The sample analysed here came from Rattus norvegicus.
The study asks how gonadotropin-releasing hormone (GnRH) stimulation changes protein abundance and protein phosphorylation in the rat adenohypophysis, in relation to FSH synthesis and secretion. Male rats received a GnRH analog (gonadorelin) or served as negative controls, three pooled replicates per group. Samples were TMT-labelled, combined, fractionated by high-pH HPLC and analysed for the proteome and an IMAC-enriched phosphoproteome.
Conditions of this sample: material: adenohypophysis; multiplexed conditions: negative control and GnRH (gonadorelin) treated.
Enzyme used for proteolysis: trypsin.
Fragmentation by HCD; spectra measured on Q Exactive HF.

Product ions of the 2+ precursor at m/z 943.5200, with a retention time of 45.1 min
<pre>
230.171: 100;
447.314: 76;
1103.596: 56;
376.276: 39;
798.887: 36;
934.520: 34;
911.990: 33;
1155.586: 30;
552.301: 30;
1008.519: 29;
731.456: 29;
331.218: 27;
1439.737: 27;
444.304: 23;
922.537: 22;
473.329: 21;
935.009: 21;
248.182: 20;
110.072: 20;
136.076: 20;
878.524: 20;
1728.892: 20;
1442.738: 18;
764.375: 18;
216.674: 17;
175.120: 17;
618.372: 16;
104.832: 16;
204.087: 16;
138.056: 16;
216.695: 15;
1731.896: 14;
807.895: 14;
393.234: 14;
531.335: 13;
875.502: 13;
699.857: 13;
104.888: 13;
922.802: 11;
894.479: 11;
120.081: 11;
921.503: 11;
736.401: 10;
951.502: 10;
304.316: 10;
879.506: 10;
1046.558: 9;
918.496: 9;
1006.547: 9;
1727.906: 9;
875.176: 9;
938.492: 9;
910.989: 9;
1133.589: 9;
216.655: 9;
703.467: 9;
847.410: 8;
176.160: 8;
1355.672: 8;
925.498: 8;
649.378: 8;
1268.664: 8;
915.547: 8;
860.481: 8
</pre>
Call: (tmt)-TISSLFGGGTSSDAK(tmt)
Assignment confidence: 99%
Alternatives: none in contention
Modified residues: a TMT 6/10/11-plex tag on the N-terminus and a TMT 6/10/11-plex tag on K15
Monoisotopic mass: 1885.0199 Da
Error: +3.0 ppm
Cleavages seen: 12 of 14
Protein: Hypoxia up-regulated protein 1 (Hyou1, Q63617)
Position in protein: 580-594
Termini: one end was not made by the enzyme
Residues the ladder does not order: G9-T10, S12-D13
Peak identities: 120.081 -> imm F | 230.171 -> cleaved tag | 331.218 -> b1 | 376.276 -> y1 | 444.304 -> b2 | 447.314 -> y2 | 531.335 -> b3 | 618.372 -> b4 | 649.378 -> y4 | 731.456 -> b5 | 736.401 -> y5 | 878.524 -> b6 | 894.479 -> y7 | 934.520 -> p-18^2+ | 935.009 -> p-17^2+ | 951.502 -> y8 | 1008.519 -> y9 | 1155.586 -> y10 | 1268.664 -> y11 | 1439.737 -> b13 | 1442.738 -> y13